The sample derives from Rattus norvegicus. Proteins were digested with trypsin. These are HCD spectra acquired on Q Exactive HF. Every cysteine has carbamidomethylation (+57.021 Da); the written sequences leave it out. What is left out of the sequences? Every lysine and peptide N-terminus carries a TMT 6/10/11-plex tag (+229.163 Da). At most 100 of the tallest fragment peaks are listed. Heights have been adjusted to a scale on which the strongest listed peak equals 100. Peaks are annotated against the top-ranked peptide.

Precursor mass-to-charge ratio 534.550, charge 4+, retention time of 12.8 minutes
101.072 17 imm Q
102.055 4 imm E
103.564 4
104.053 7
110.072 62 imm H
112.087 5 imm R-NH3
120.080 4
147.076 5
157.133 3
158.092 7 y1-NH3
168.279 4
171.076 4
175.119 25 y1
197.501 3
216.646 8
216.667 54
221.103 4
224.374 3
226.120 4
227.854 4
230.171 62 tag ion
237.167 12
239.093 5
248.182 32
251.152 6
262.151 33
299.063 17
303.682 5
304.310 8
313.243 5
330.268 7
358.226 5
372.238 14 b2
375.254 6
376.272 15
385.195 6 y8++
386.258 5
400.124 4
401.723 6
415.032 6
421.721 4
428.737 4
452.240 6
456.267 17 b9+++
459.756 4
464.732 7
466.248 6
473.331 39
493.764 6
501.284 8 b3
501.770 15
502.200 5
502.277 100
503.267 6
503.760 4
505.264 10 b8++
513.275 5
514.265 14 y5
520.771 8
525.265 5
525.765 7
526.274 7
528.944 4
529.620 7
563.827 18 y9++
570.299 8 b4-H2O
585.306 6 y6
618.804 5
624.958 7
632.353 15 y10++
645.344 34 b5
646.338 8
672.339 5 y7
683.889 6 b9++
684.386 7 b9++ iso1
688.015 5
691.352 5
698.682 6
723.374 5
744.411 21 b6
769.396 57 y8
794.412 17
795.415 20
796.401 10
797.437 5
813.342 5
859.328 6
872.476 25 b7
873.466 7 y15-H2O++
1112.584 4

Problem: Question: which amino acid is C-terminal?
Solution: Arginine, i.e. R.

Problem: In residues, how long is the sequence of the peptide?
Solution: Residue count: 17.

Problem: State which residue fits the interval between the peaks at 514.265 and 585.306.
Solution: The gap equals 71.041 and corresponds to alanine (A), which has a residue mass of 71.037.

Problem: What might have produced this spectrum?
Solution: AAESGVQHKPSAPQGGR
Posterior probability: 99%

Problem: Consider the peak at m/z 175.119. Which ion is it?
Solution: The ion y1 accounts for m/z 175.119: the last residue (R), charge 1+.

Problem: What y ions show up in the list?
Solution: y1, y5, y6, y7, y8, y9 and y10.

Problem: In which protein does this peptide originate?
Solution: Ras-related protein Rab-14 (Rab14, P61107), residues 185 to 201.